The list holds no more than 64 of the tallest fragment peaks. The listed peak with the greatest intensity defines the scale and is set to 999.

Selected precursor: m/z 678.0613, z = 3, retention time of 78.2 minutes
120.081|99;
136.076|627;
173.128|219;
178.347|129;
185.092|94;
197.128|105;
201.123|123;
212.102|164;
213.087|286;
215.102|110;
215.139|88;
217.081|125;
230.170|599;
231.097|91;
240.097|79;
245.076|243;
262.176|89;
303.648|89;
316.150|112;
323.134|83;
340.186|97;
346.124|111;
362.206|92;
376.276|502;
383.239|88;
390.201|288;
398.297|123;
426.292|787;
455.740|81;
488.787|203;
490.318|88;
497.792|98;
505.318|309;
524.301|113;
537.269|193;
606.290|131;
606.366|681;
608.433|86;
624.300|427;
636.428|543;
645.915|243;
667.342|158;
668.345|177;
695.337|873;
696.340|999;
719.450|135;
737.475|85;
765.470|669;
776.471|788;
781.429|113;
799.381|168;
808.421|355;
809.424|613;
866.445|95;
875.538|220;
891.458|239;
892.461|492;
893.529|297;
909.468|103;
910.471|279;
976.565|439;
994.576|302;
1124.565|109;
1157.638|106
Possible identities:
* (+229.16)-PVPLEQTYVGITEK(+229.16)	very strong
Modified residues: a TMT 6/10/11-plex tag on the N-terminus and a TMT 6/10/11-plex tag on K14 | Molecular formula: C88[13C]8H156N18[15N]2O27 | Precursor mass error: -1.8 ppm | Backbone bonds with an ion: 11 of 13 | Stretches of unproven order: P1-V2, P3-L4
Peaks accounted for: 136.076 = immonium Y, 230.170 = tag ion, 340.186 = internal PLE, 376.276 = y1, 398.297 = a2, 426.292 = b2, 505.318 = y2, 606.366 = y3, 608.433 = a4, 636.428 = b4, 719.450 = y4, 737.475 = a5, 765.470 = b5, 776.471 = y5, 875.538 = y6, 893.529 = b6, 976.565 = b7-H2O, 994.576 = b7, 1157.638 = b8

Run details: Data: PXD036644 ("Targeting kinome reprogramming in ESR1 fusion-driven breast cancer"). The study covers Homo sapiens and Mus musculus. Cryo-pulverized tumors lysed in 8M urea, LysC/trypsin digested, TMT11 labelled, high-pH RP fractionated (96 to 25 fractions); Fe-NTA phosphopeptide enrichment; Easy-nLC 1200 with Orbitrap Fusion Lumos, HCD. Proteolysis was carried out with trypsin. Ions fragmented via HCD.